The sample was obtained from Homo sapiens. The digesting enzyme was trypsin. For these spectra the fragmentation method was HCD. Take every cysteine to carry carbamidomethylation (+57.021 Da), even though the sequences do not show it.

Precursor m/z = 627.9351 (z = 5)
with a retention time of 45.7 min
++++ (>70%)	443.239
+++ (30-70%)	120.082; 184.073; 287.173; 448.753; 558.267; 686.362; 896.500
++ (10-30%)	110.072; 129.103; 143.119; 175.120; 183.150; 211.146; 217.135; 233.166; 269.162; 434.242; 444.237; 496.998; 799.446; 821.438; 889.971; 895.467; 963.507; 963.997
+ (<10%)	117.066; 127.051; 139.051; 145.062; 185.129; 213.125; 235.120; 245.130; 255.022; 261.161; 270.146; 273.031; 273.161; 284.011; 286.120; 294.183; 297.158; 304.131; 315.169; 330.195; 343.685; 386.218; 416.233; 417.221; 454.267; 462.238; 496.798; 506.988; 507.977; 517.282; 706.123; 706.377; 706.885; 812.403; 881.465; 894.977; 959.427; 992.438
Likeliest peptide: GSGLFPPLFRPQRPHSAQEHPLKDGGPGR [fairly high, 90%]
Modifications: none
Calculated mass: 3134.6275 Da
Error: +3.7 ppm
Bonds covered: 11 of 28
Source protein: Frizzled-10 (FZD10, Q9ULW2)
Residues: 161-189
Neutral mass: 3134.639 Da
Stretches of unproven order: G1-S2, G3-L4, P6-E19, G26-G28
Ions assigned:
- y1, 175.120
- y4, 386.218
- y5, 443.239
- y6, 558.267
- y7, 686.362
- y7 2+, 343.685
- y8, 799.446
- y9, 896.500
- y9 2+, 448.753
- y10 2+, 517.282
- b2, 145.062
- b4, 315.169
- b5, 462.238
- b2-H2O, 127.051
- b3-H2O, 184.073
- b4-H2O, 297.158
- a2, 117.066
- a4, 287.173
- a5, 434.242
- int PL-CO, 183.150
- int PL, 211.146
- int FP-CO, 217.135
- int LF-CO, 233.166
- int PH, 235.120
- int FP, 245.130
- int LF, 261.161
- int PLKD, 454.267
- Imm-H, 110.072
- Imm-F, 120.082